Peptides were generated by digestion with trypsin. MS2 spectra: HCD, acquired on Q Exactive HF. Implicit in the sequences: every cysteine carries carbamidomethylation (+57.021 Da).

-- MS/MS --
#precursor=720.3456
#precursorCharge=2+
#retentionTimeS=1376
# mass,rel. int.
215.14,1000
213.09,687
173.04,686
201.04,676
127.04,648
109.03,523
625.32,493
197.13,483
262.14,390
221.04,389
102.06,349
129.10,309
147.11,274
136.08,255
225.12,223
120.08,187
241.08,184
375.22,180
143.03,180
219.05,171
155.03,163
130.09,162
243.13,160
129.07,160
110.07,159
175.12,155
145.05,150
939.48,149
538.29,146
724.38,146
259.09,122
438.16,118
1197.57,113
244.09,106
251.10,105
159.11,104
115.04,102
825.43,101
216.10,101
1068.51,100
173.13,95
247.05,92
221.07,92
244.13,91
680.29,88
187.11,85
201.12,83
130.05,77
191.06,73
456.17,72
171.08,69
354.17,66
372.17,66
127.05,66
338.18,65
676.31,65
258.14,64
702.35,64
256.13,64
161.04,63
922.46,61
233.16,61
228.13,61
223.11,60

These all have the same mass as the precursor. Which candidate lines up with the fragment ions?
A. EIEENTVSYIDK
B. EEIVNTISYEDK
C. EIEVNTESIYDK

EIEENTVSYIDK, listed as A. The b and y ions that match come to 12 for A, 5 for B and 8 for C.

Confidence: 99%
Peak annotations: 147.11: y(1); 262.14: y(2); 375.22: y(3); 538.29: y(4); 625.32: y(5); 724.38: y(6); 825.43: y(7); 939.48: y(8); 1068.51: y(9); 1197.57: y(10); 243.13: b(2); 372.17: b(3); 129.10: y(1)-H2O; 130.09: y(1)-NH3; 244.13: y(2)-H2O; 922.46: y(8)-NH3; 225.12: b(2)-H2O; 354.17: b(3)-H2O; 102.06: a(1); 215.14: a(2); 136.08: imm. Y